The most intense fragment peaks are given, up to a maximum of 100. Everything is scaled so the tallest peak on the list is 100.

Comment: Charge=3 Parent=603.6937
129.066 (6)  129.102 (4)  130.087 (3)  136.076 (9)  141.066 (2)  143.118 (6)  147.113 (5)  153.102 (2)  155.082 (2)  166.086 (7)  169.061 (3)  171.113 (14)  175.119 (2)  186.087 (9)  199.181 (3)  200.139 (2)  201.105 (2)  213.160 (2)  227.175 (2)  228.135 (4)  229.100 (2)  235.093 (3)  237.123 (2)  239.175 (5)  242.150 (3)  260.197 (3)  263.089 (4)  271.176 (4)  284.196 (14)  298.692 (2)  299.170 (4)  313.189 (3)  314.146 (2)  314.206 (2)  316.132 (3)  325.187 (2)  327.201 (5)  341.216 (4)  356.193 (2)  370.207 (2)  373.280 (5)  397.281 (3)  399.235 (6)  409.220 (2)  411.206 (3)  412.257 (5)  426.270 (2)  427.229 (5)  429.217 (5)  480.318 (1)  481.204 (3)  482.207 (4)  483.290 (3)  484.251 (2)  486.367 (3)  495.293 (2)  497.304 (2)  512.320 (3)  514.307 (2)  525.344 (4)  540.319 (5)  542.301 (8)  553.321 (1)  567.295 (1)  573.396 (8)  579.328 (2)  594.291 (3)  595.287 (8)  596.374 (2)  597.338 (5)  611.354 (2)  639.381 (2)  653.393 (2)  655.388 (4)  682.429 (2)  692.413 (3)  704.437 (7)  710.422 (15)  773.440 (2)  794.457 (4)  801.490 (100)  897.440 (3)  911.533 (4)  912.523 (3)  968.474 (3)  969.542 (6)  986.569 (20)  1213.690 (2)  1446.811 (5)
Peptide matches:
#1 VAILGAAGGIGQPMSLLLK: confident
Mods: none
Monoisotopic mass: 1808.0594 Da
Error: -0.1 ppm
Cleavages seen: 15 of 18
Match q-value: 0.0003
Taxon: Nematostella vectensis
Neutral mass: 1808.059 Da
Peak annotations:
129.066 int(GA)
129.102 y1-H2O
130.087 y1-NH3
143.118 a2
147.113 y1
153.102 b2-H2O
171.113 b2
186.087 int(GQ)
199.181 int(IL-CO)
201.105 int(PM-CO)
227.175 int(IL)
228.135 int(GGI)
229.100 int(PM)
242.150 int(LGA)
260.197 y2
284.196 b3
299.170 int(IGQ)
313.189 int(LGAA)
314.206 int(SLL)
316.132 int(PMS)
356.193 int(GIGQ)
373.280 y3
397.281 b4
429.217 int(PMSL)
486.367 y4
525.344 b6
542.301 int(PMSLL)
573.396 y5
596.374 b7
653.393 b8
655.388 int(PMSLLL)
682.429 a9
692.413 b9-H2O
704.437 y6
710.422 b9
801.490 y7
911.533 y8-H2O
912.523 y8-NH3
969.542 y9-NH3
986.569 y9
1213.690 y12

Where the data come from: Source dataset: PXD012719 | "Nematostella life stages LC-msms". The sample derives from Nematostella vectensis. Proteolysis was carried out with trypsin. What were the spectra measured on? Q Exactive. Where isotope peaks gave a fragment's charge, it was converted to its singly charged m/z.